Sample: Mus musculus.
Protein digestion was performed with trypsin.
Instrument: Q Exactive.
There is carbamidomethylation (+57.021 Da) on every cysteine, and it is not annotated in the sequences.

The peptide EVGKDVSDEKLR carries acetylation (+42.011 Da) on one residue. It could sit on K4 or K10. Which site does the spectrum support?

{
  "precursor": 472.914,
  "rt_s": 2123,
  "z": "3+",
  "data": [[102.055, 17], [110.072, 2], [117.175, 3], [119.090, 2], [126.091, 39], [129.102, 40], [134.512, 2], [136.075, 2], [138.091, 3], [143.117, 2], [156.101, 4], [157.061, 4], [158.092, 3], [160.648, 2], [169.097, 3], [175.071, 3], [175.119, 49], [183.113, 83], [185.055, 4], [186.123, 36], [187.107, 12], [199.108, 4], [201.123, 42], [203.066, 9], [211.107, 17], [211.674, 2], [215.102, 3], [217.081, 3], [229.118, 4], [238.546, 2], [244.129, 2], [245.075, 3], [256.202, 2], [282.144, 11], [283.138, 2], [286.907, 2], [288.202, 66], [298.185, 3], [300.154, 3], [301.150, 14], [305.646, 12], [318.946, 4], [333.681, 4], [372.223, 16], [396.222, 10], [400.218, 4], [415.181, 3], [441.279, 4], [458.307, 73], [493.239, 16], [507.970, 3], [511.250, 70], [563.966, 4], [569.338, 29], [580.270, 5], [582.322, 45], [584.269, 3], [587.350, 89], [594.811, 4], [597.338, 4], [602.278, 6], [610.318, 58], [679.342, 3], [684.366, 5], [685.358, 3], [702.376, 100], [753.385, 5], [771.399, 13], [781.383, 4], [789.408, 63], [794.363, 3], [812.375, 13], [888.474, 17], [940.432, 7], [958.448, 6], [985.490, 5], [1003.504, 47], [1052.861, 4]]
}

K10 carries the modification: EVGKDVSDEK[Acetyl]LR. y3 at 458.307, y4 at 587.350 and y5 at 702.376 will fit K10 but will not fit K4.

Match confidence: 0.99
Fragment matches: {"102.055": "a1", "126.091": "immonium K(ac)-NH3", "143.117": "immonium K(ac)", "158.092": "y1-NH3", "169.097": "int VS-H2O", "175.071": "int SD-CO", "175.119": "y1", "185.055": "int SD-H2O", "186.123": "int GK", "187.107": "int VS", "199.108": "b4-NH3^2", "201.123": "a2", "203.066": "int SD", "211.107": "b2-H2O", "215.102": "int DV", "217.081": "int DE-CO", "229.118": "b2", "244.129": "int KD", "245.075": "int DE", "282.144": "int EK[Acetyl]-H2O", "288.202": "y2", "300.154": "int EK[Acetyl]", "301.150": "int GKD", "396.222": "b4-H2O", "400.218": "int VGKD", "415.181": "int DEK[Acetyl]", "441.279": "y3-NH3", "458.307": "y3", "511.250": "b5-H2O", "569.338": "y4-H2O", "587.350": "y4", "594.811": "y10^2", "610.318": "b6-H2O", "684.366": "y5-H2O", "702.376": "y5", "771.399": "y6-H2O", "789.408": "y6", "812.375": "b8-H2O", "888.474": "y7", "985.490": "y8-H2O", "1003.504": "y8"}